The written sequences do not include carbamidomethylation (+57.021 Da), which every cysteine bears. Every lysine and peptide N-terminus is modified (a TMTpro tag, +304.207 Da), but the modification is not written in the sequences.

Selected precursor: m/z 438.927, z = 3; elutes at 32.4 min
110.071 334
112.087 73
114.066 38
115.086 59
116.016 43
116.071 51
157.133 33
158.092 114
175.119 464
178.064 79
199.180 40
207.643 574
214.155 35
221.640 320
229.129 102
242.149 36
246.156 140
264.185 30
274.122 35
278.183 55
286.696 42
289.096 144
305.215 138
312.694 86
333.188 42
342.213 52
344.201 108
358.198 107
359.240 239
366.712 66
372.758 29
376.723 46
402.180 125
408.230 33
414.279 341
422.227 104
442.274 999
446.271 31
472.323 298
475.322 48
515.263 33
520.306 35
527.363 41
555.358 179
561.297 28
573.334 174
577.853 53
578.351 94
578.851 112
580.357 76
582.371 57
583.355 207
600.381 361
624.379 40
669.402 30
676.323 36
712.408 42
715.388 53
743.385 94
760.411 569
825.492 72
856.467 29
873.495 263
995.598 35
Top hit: HLCQLLAR
Chance of being right: 0.99
Mods: only the fixed ones | Formula: C51[13C]7H100N16[15N]2O14S | Calculated mass: 1313.7563 Da | Matched intensity: 72% | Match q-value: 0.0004 | From protein: F-box/LRR-repeat protein 18 (FBXL18, Q96ME1) | Order taken from the database: none
Ion assignments:
b1 442.274
y6 760.411
y1 175.119
y5 600.381
a1 414.279
imm. H 110.071
b1 2+ 221.640
y4 472.323
y7 873.495
y3 359.240
y5-NH3 583.355
b2 555.358
int. CQ 289.096
y2 246.156
cleaved tag 305.215
int. LCQ 402.180
y1-NH3 158.092
b3 2+ 358.198
b4 2+ 422.227
y2-NH3 229.129
y6-NH3 743.385
imm. R-NH3 112.087
b2 2+ 278.183
b3 715.388
y3-NH3 342.213
a2 527.363
int. QL 242.149
int. QL-CO 214.155
int. LC 274.122
int. LCQL 515.263
y7-NH3 856.467

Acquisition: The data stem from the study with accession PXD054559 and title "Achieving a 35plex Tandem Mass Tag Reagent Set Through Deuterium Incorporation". The sample is from Homo sapiens. Sample conditions: material: cells. Proteolysis was carried out with trypsin. Acquired with HCD fragmentation.